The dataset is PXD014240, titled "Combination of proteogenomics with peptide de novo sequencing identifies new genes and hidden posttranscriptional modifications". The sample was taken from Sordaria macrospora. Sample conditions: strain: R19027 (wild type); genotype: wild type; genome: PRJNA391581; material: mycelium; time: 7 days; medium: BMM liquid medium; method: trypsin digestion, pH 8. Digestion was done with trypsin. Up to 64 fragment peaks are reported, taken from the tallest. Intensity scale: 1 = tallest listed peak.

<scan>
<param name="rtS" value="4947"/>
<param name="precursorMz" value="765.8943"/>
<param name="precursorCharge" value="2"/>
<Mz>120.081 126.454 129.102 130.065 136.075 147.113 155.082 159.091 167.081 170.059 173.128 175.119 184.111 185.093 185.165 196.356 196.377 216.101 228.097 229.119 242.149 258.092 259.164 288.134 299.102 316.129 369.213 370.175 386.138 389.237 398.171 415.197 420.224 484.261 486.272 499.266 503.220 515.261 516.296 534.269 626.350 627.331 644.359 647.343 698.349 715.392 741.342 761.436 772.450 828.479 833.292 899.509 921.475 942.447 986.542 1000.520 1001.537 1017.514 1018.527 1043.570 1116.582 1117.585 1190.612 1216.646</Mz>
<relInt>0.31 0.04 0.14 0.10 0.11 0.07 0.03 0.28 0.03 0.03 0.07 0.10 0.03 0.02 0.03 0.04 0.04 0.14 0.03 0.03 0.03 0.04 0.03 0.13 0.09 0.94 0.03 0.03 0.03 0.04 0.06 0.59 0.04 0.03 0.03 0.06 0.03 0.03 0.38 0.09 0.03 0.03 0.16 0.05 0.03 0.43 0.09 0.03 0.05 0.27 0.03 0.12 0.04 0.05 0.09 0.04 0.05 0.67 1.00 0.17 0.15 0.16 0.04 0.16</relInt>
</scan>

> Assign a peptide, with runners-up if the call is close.
WEVVPC(cam)LLNC(cam)LK
Estimated confidence: secure

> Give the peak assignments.
129.102 y(1)-H2O, 147.113 y(1), 159.091 imm W, 288.134 a(2), 316.129 b(2), 415.197 b(3), 420.224 y(3), 534.269 y(4), 647.343 y(5), 1017.514 y(8), 1116.582 y(9), 1117.585 y(9) iso1
Probable second peptide in the scan: GTSFTSPSLATGFGSALAQPIMR (3+), giving 175.119 y(1), 516.296 y(4), 715.392 y(6), 899.509 y(8), 986.542 y(9)